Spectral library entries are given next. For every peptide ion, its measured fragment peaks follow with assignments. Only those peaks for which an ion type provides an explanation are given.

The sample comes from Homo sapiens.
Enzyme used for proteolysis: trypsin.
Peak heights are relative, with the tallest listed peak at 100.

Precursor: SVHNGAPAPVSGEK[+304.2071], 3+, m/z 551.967
145.060[9][SG internal] 159.076[9][GE-28 internal]
159.112[6][a2] 169.097[9][b2-18]
169.133[59][PV-28 internal] 187.071[9][GE internal]
197.128[17][PV internal] 252.108[19][HN internal]
266.149[14][PAP internal] 281.679[9][y2-18(2+)]
284.159[12][PVS internal] 305.214[33][intact tag]
306.155[15][b3-18] 309.129[11][HNG internal]
324.166[20][b3] 332.163[11][b7(2+)]
380.167[19][HNGA internal] 438.208[11][b4]
451.319[100][y1] 495.230[20][b5]
538.272[11][a6] 548.257[25][b6-18]
549.239[6][b6-17] 562.352[6][y2-18]
566.267[69][b6] 580.361[24][y2]
637.383[66][y3] 663.320[20][b7]
706.361[13][a8] 706.403[10][y4-18]
716.348[6][b8-18] 724.414[86][y4]
734.356[87][b8] 823.483[11][y5]
Reliability: high

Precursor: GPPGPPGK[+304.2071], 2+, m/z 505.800
155.081[78][b2] 195.112[5][PP internal]
234.123[8][b3-18] 252.133[18][b3]
281.160[5][a4] 305.213[21][intact tag]
309.154[15][b4] 349.186[5][PPGP internal]
351.726[41][y4(2+)] 406.208[5][b5]
428.763[6][y6(2+)] 451.318[83][y1]
477.290[10][y7(2+)] 508.340[36][y2]
605.393[100][y3] 702.446[99][y4]
759.466[51][y5] 856.519[74][y6]
Reliability: high

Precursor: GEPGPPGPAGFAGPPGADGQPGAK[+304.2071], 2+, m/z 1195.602
226.118[7][QP internal] 252.133[16][PGP internal]
284.123[6][b3] 305.214[7][intact tag]
309.155[10][GPPG internal] 323.134[5][b4-18]
323.171[10][PGPA internal] 341.145[7][b4]
349.186[5][PGPP internal] 380.192[7][PGPAG internal]
406.207[12][PGPPG internal] 420.223[8][PPGPA internal]
438.198[10][b5] 451.319[21][y1]
477.245[10][PPGPAG internal] 495.219[4][PPGADG internal]
522.357[7][y2] 527.261[4][PGPAGF internal]
579.377[6][y3] 676.430[100][y4]
787.462[4][y5-17] 861.510[19][y6]
976.535[6][y7] 1092.508[5][b13]
1093.511[6][b13 iso1] 1104.597[4][y9]
1105.599[5][y9 iso1] 1189.561[5][b14]
1201.645[12][y10] 1202.650[15][y10 iso1]
1281.684[5][y11-17] 1298.699[17][y11]
1299.701[22][y11 iso1] 1355.722[6][y12]
Reliability: high